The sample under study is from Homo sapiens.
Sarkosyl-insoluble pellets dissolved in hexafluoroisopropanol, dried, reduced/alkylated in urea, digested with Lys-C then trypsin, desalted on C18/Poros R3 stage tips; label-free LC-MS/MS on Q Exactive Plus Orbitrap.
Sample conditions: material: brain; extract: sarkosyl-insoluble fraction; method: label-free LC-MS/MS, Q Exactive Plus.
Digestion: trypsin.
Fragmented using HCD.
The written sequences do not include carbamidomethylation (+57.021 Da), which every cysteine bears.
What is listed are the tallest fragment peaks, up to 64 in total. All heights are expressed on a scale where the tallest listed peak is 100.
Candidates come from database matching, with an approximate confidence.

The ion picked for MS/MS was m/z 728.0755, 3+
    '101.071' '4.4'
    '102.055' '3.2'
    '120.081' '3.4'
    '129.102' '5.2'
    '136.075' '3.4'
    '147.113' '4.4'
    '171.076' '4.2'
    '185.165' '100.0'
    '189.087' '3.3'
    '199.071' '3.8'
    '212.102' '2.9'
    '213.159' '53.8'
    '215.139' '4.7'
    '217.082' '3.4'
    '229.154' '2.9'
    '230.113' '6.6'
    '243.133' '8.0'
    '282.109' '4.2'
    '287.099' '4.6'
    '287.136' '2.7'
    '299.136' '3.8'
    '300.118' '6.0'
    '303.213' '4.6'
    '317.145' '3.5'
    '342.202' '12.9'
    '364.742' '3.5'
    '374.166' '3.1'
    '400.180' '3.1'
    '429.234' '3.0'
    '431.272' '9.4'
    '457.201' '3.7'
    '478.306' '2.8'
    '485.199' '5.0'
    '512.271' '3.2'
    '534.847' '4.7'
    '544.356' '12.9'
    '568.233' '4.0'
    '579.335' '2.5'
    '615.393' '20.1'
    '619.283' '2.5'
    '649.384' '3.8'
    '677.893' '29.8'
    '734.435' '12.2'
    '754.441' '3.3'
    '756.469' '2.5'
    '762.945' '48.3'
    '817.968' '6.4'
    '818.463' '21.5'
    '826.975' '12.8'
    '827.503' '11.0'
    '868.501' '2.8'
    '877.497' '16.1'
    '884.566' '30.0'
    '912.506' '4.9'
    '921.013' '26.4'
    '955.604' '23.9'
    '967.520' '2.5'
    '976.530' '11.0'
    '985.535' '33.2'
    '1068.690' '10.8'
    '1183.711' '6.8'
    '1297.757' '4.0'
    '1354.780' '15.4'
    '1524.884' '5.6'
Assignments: a2 = 185.17 | b2 = 213.16 | y15^2 = 762.95 | y19^2 = 985.54 | y8 = 884.57 | y13^2 = 677.89 | y18^2 = 921.01 | y9 = 955.60 | y16-NH3^2 = 818.46 | y5 = 615.39 | y17^2 = 877.50 | y13 = 1354.78 | b3 = 342.20 | y4 = 544.36 | y16^2 = 826.98 | y14^2 = 734.44 | y19-H2O^2 = 976.53 | y10 = 1068.69 | y3 = 431.27 | int. IE = 243.13 | y11 = 1183.71 | int. TQ = 230.11 | y16-H2O^2 = 817.97 | y15 = 1524.88 | y1-H2O = 129.10 | y18-NH3^2 = 912.51 | int. IE-CO = 215.14 | y10^2 = 534.85 | y2 = 303.21 | int. GND = 287.10 | y1 = 147.11 | imm(Q) = 101.07 | int. ST-H2O = 171.08 | y12 = 1297.76 | int. STQ-H2O = 299.14 | y12^2 = 649.38 | int. ES-H2O = 199.07 | y6^2 = 364.74 | int. STQ = 317.15 | int. ES = 217.08 | int. ST = 189.09 | imm(E) = 102.06 | b5-H2O = 512.27 | int. LGND = 400.18 | int. STQG = 374.17 | b4 = 429.23 | int. TQ-H2O = 212.10 | y17-H2O^2 = 868.50 | y9^2 = 478.31 | int. TQG = 287.14
Likeliest peptide: VIESTQGLGNDLAGVLALQRK
Confidence: secure, 99%
Modifications: none
Chemical formula: C94H164N28O31
Theoretical neutral mass: 2181.2117 Da
Share of listed intensity explained: 92%
Backbone bonds with an ion: 18 of 20
Observed mass: 2181.205 Da